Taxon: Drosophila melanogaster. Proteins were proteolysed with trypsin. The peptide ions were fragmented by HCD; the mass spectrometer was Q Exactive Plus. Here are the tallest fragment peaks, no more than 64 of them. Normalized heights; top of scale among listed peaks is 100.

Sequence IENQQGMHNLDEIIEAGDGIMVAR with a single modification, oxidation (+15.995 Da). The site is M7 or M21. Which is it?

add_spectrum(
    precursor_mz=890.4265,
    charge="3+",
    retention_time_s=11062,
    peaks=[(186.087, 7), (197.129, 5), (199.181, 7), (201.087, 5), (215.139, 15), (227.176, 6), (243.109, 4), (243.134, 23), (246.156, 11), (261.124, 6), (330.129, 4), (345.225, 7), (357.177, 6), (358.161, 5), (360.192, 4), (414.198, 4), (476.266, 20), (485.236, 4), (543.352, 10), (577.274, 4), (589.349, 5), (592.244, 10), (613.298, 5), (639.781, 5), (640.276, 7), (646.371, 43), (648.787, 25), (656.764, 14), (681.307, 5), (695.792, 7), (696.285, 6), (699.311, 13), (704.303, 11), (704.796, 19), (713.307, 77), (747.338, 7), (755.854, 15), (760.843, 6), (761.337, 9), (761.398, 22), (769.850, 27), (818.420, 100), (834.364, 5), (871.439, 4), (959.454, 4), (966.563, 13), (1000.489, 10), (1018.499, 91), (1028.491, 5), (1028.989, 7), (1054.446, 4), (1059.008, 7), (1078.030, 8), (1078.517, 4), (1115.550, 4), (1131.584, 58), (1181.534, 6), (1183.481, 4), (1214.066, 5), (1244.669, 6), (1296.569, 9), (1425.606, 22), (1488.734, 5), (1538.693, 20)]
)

Ion(s) b12^2+ at 713.307, y8 at 818.420 and y10 at 1018.499: match for M7, no match for M21. M7 bears the modification, and the peptide is IENQQGM[+15.9949]HNLDEIIEAGDGIMVAR.

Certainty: 0.99
Fragment matches: 818.420: y8, 1018.499: y10, 713.307: b12^2+, 1131.584: y11, 646.371: y6, 769.850: b13^2+, 648.787: b11^2+, 243.134: b2, 761.398: y7, 1425.606: b12, 476.266: y4, 1538.693: b13, 704.796: b12-NH3^2+, 215.139: a2, 704.303: b12-H2O^2+, 246.156: y2, 1000.489: y18^2+, 1296.569: b11, 761.337: b13-NH3^2+, 345.225: y3, 186.087: internal-QG, 1028.989: y19^2+, 640.276: b11-NH3^2+, 199.181: internal-II-CO, 1181.534: b10, 1244.669: y12, 227.176: internal-II, 357.177: b3, 760.843: b13-H2O^2+, 613.298: b5, 1214.066: y22^2+, 358.161: internal-LDE, 639.781: b11-H2O^2+, 589.349: y5, 1488.734: y14, 201.087: internal-EA, 485.236: b4, 243.109: internal-NQ, 871.439: y9-H2O